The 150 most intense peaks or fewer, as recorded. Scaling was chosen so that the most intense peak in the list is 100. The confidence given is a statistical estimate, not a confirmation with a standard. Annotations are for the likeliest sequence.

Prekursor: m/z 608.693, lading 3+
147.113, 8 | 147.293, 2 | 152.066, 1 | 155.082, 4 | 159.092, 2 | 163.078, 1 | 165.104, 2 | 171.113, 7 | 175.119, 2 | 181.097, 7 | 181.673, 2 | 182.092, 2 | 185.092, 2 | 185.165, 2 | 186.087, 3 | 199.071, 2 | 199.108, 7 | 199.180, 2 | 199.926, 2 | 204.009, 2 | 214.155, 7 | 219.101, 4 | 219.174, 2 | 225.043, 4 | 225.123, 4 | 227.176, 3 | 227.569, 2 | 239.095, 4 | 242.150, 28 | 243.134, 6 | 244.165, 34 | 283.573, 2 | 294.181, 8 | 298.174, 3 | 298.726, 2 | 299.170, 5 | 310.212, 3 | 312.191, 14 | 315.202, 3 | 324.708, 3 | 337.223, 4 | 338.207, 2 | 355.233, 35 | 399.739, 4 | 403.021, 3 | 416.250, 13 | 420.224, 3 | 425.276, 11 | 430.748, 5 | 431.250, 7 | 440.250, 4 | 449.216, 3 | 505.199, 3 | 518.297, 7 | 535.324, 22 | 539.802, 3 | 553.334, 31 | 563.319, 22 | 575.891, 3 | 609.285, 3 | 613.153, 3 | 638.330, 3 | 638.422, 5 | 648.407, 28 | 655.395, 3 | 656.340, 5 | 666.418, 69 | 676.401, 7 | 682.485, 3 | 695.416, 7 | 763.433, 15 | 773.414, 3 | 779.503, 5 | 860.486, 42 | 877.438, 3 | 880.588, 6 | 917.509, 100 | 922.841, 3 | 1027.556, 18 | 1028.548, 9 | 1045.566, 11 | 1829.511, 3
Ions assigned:
* 917.51 = y9
* 666.42 = b6
* 860.49 = y8
* 355.23 = b3
* 244.17 = y2
* 553.33 = b5
* 648.41 = b6-H2O
* 242.15 = b2
* 563.32 = y5
* 535.32 = b5-H2O
* 1027.56 = y10-H2O
* 763.43 = y7
* 312.19 = int(LPT)
* 416.25 = y4
* 425.28 = int(LLPT)
* 1045.57 = y10
* 294.18 = int(LPT-H2O)
* 147.11 = y1
* 676.40 = y6
* 171.11 = int(PT-CO)
* 199.11 = int(PT)
* 214.16 = a2
* 181.10 = int(PT-H2O)
* 638.42 = a6
* 779.50 = b7
* 430.75 = y8^2
* 299.17 = int(LQG)
* 337.22 = b3-H2O
* 225.12 = b2-NH3
* 155.08 = int(GP)
* 315.20 = y3
* 298.17 = y3-NH3
* 227.18 = int(LL)
* 186.09 = int(QG)
* 338.21 = b3-NH3
* 185.09 = int(PS)
* 199.18 = int(LL-CO)
ID: QLLPTLLQGPSIFTAPK
Reliability: confident, 99%
Formula: C86H142N20O23
Theoretical neutral mass: 1823.0557 Da
Intensity explained: 80%
Backbone bonds with an ion: 14 of 16
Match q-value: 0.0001
Taxon: Mus musculus
Measured neutral mass: 1823.057 Da

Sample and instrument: The sample material stems from Mus musculus. Recorded for this sample: material: RNA pull-down eluate from differentiated neuronal cell lysate; extract: desthiobiotinylated RNA affinity purification. The enzyme used for digestion was trypsin. The peptides were measured on Q Exactive HF. Note that fragments of known charge are reported as if singly charged.